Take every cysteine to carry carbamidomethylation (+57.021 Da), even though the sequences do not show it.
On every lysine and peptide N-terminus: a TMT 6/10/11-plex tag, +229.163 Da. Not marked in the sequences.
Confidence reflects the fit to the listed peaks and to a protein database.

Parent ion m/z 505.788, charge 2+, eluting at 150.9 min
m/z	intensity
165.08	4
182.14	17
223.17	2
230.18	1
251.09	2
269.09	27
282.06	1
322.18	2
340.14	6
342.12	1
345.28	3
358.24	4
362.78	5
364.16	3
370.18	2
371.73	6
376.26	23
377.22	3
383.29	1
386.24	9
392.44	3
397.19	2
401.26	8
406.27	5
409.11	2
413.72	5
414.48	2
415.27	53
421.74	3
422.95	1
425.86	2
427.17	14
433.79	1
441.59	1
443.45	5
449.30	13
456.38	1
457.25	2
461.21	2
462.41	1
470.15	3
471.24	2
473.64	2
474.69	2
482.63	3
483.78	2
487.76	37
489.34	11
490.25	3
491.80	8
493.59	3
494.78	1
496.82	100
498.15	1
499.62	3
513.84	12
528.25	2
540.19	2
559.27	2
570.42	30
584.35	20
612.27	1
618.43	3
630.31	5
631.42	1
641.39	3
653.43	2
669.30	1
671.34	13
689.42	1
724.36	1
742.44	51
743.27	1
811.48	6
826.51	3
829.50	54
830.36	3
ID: QLLSASY (prob. 99%)
Modifications: only the fixed ones; Molecular formula: C43[13C]4H76N9[15N]O14; Bonds covered: 5 of 6; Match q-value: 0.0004; Protein match: m-AAA protease-interacting protein 1, mitochondrial (Maip1, Q6AY04); Order not shown by the fragments: none
Explained peaks:
182.14: y(1)
251.09: y(2)-H2O
269.09: y(2)
340.14: y(3)
358.24: b(1)
409.11: y(4)-H2O
427.17: y(4)
496.82: precursor-H2O 2+
584.35: b(3)
671.34: b(4)
742.44: b(5)
743.27: b(5) iso1
811.48: b(6)-H2O
829.50: b(6)
830.36: b(6) iso1

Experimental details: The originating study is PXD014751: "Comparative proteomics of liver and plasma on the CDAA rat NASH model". Sample origin: Rattus norvegicus. Recorded for this sample: strain: Han Wistar (RjHan:WI); time: 12 weeks on diet; diet: CDAA and CSAA animals mixed in one TMT plex. The protein sample was treated with trypsin for digestion. Instrument = Orbitrap Fusion Lumos; fragmentation = CID. The fragment scans are low resolution (about ±0.5 m/z).